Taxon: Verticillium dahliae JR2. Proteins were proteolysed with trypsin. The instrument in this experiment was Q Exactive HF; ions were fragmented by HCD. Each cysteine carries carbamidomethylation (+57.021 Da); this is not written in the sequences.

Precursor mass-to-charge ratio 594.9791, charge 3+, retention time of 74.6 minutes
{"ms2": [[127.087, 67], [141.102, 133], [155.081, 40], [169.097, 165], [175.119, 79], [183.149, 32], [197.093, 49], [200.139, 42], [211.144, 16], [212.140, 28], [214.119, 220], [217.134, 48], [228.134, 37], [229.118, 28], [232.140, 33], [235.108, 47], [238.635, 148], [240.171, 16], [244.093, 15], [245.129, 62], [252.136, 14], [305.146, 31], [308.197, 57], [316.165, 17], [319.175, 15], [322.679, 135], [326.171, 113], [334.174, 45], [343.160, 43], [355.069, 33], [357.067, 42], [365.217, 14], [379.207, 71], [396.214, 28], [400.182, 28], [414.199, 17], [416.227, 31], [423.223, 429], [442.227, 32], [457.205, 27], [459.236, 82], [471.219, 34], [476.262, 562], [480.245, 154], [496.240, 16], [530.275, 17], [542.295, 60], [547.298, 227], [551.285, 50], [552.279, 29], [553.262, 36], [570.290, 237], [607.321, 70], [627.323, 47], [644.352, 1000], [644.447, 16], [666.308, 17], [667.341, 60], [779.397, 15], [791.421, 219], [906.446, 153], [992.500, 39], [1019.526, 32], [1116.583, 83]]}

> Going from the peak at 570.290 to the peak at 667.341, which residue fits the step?
They sit 97.051 apart, and that matches proline (P) (residue mass 97.053).

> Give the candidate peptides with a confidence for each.
  VNIDAGPPLDFPAPFGR (confidence 0.99)

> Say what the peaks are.
int GP-CO = 127.087; int PA-CO = 141.102; int GP = 155.081; int PA = 169.097; y1+ = 175.119; int PL-CO = 183.149; b2-NH3+ = 197.093; int NI-CO = 200.139; int PL = 211.144; b2+ = 214.119; int FP-CO = 217.134; int NI = 228.134; int ID = 229.118; y2+ = 232.140; y4++ = 238.635; int DAG = 244.093; int FP = 245.129; int GPP = 252.136; int PPL = 308.197; int FPA = 316.165; y6++ = 322.679; int PLD = 326.171; int NID = 343.160; int GPPL = 365.217; y3+ = 379.207; y7++ = 396.214; int NIDA = 414.199; int PPLD = 423.223; b4+ = 442.227; y4-NH3+ = 459.236; y4+ = 476.262; b5-NH3+ = 496.240; y5-NH3+ = 530.275; a6+ = 542.295; y5+ = 547.298; b6-H2O+ = 552.279; b6-NH3+ = 553.262; b6+ = 570.290; y11++ = 607.321; y6-NH3+ = 627.323; y6+ = 644.352; b7+ = 667.341; y7+ = 791.421; y8+ = 906.446; b10+ = 992.500; y9+ = 1019.526; y10+ = 1116.583

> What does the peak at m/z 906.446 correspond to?
What appears at m/z 906.446 is y8+, namely the last 8 residues (DFPAPFGR), charge 1+.

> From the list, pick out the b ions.
b2, b4, b6, b7 and b10.

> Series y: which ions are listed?
y1, y2, y3, y4, y5, y6, y7, y8, y9, y10 and y11.